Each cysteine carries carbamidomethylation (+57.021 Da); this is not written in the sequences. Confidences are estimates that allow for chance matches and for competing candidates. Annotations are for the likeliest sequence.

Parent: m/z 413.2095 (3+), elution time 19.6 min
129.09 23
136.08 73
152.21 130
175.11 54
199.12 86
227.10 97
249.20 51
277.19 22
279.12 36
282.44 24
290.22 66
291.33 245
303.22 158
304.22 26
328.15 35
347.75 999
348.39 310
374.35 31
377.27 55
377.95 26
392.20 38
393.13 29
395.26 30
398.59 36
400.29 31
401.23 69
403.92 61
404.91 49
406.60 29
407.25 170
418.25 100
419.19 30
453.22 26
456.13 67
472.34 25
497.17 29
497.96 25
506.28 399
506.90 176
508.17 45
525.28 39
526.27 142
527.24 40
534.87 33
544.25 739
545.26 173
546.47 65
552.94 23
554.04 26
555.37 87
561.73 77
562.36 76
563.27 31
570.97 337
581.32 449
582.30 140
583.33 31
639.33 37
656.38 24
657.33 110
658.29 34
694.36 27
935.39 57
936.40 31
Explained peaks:
303.22: y2
152.21: y2++
418.25: y3
581.32: y4
291.33: y4++
694.36: y5
347.75: y5++
506.28: y8++
570.97: y9++
227.10: b2
328.15: b3
544.25: b5
657.33: b6
935.39: b8
129.09: y1-H2O
400.29: y3-H2O
526.27: b5-H2O
639.33: b6-H2O
199.12: a2
407.25: precursor-H2O+++
136.08: Imm-Y
419.19: y3 isotope
527.24: b5-H2O isotope
545.26: b5 isotope
582.30: y4 isotope
658.29: b6 isotope
936.40: b8 isotope
Ranked matches: {"PETTDIYDRK": "very high"}
PTMs: none
Elemental formula: C53H84N14O20
Calculated mass: 1236.5986 Da
Precursor mass error: +6.5 ppm
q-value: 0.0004
Precursor neutral mass: 1236.607 Da
Peptide ends: one end was not made by the enzyme
Stretches of unproven order: T4-D5, R9-K10

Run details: Sample details: run type: standard; material: synthetic tryptic peptide pool. Recorded with CID fragmentation (instrument: Orbitrap Fusion ETD). Fragment masses are of low resolution, good to about 0.5 m/z. Origin: chemical peptide synthesis.